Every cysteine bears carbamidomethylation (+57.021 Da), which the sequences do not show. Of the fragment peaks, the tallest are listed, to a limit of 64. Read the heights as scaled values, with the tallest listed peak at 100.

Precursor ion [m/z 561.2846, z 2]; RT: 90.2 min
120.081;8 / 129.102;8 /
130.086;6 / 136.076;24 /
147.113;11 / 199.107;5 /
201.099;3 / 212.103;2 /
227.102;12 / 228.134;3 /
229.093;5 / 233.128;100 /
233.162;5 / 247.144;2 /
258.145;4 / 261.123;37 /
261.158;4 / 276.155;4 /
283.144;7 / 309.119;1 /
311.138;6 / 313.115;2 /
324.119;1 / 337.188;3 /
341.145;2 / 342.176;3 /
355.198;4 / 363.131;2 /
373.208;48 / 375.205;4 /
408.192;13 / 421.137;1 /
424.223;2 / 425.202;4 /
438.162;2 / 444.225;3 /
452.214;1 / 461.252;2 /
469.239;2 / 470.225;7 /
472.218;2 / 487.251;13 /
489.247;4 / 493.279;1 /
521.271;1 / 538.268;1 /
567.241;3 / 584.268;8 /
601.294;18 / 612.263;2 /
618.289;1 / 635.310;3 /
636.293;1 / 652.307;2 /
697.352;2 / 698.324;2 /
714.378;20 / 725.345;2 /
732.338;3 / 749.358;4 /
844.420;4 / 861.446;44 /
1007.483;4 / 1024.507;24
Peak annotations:
  147.113 y1
  276.155 y2
  373.208 y3
  487.251 y4
  601.294 y5
  714.378 y6
  861.446 y7
  1024.507 y8
  261.123 b2
  408.192 b3
  521.271 b4
  749.358 b6
  129.102 y1-H2O
  130.086 y1-NH3
  258.145 y2-H2O
  355.198 y3-H2O
  469.239 y4-H2O
  470.225 y4-NH3
  584.268 y5-NH3
  697.352 y6-NH3
  844.420 y7-NH3
  1007.483 y8-NH3
  618.289 b5-NH3
  732.338 b6-NH3
  233.128 a2
  493.279 a4
  199.107 internal-PE-CO
  201.099 internal-NN-CO
  212.103 internal-NP
  227.102 internal-PE
  228.134 internal-IN
  229.093 internal-NN
  233.162 internal-FI-CO
  261.158 internal-FI
  283.144 internal-YF-CO
  311.138 internal-YF
  341.145 internal-NPE
  342.176 internal-INN
  375.205 internal-FIN
  424.223 internal-YFI
  489.247 internal-FINN
  538.268 internal-YFIN
  120.081 Imm-F
  136.076 Imm-Y
Sequence: PYFINNPEK (confidence 0.99)
Mods: none
Monoisotopic mass: 1120.5553 Da
Backbone bonds with an ion: 8 of 8
Protein match: Chaperonin GroEL (groEL, Q1LQS4)
Taxon: Cupriavidus metallidurans
Observed mass: 1120.555 Da
Termini: one end was not made by the enzyme
Order not shown by the fragments: none

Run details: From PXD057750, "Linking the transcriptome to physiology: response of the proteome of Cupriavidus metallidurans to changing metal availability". Sample from Cupriavidus metallidurans CH34. The sample: medium: Tris-buffered mineral salt medium with sodium gluconate. The peptides result from digestion with trypsin. Recorded with HCD fragmentation (instrument: Orbitrap Exploris 480).